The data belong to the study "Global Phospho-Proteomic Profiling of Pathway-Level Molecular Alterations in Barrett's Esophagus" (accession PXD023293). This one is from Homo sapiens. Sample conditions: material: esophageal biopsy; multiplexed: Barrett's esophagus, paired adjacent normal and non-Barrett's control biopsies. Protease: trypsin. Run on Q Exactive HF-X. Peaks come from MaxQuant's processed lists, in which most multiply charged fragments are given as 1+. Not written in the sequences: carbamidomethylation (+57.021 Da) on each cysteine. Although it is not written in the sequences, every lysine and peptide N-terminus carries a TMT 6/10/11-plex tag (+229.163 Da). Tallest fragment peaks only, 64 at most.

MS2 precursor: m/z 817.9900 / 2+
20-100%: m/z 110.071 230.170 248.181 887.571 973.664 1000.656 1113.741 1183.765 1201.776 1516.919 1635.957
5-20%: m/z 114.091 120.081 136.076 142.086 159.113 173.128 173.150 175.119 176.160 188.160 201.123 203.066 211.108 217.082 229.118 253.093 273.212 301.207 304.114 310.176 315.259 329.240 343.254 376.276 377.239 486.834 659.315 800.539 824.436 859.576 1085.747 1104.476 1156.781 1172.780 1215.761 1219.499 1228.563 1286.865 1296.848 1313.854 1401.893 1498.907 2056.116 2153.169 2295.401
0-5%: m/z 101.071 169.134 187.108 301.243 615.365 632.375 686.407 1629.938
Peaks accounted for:
* 217.082 = y2-H2O
* 230.170 = cleaved tag
* 301.243 = a1
* 304.114 = y3-H2O
* 329.240 = b1
* 800.539 = b3
* 859.576 = a4
* 887.571 = b4
* 1000.656 = b5
* 1085.747 = a6
* 1113.741 = b6
* 1313.854 = b8
Match: VKNSLLSLSDT [very strong]
Molecular formula: C66[13C]8H129N15[15N]2O23
Calculated mass: 1633.9656 Da
Matched intensity: 34%
Observed mass: 1633.965 Da